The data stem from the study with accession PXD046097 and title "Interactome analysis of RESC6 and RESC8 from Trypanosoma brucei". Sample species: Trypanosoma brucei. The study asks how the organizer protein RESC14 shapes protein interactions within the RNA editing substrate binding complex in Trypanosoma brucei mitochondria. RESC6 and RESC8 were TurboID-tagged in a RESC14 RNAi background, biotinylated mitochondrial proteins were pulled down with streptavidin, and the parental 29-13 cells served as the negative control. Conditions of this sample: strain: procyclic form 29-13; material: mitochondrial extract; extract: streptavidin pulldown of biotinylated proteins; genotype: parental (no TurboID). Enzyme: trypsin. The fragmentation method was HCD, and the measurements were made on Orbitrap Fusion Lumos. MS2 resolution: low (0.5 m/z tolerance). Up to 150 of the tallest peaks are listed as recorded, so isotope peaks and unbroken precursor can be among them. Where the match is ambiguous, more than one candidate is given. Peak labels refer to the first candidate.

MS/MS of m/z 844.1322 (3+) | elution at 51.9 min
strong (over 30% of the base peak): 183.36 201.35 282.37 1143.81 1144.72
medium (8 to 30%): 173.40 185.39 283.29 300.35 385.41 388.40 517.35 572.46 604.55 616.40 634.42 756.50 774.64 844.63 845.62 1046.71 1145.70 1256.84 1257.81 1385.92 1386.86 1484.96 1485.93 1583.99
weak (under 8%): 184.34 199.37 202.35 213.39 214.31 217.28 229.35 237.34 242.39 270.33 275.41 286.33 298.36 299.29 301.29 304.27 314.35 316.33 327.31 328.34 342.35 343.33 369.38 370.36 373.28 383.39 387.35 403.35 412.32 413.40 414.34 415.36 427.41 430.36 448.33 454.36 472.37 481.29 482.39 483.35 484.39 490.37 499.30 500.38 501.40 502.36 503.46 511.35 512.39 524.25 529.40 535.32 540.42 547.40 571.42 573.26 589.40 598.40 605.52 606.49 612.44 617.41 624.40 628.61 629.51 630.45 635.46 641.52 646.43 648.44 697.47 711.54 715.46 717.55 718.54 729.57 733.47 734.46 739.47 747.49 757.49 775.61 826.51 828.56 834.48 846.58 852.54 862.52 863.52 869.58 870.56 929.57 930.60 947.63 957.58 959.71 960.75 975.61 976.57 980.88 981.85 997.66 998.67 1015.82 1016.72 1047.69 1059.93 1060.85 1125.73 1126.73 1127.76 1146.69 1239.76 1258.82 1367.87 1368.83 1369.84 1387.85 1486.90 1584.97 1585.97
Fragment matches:
m/z 275.41: y2
m/z 388.40: y3
m/z 503.46: y4
m/z 604.55: y5
m/z 717.55: y6
m/z 774.64: y7
m/z 959.71: y9
m/z 1143.81: y11
m/z 1256.84: y12
m/z 1385.92: y13
m/z 1583.99: y15
m/z 201.35: b2
m/z 300.35: b3
m/z 413.40: b4
m/z 947.63: b10
m/z 1125.73: y11-H2O
m/z 183.36: b2-H2O
m/z 282.37: b3-H2O
m/z 929.57: b10-H2O
m/z 173.40: a2
m/z 385.41: a4
m/z 1046.71: y10 or b11
m/z 1484.96: y14 or b15
m/z 605.52: y5 isotope
m/z 775.61: y7 isotope
m/z 930.60: b10-H2O isotope
m/z 960.75: y9 isotope
m/z 1144.72: y11 isotope
m/z 1257.81: y12 isotope
m/z 1386.86: y13 isotope
m/z 1584.97: y15 isotope
Best candidate: VTVISGSSSEVVELPSNAGLTDLKK - almost certain
Modified residues: none | Formula: C109H188N28O40 | Monoisotopic mass: 2529.3538 Da | Mass error: +8.3 ppm | Share of listed intensity explained: 49% | Backbone bonds with an ion: 14 of 24 | Protein's organism: Trypanosoma brucei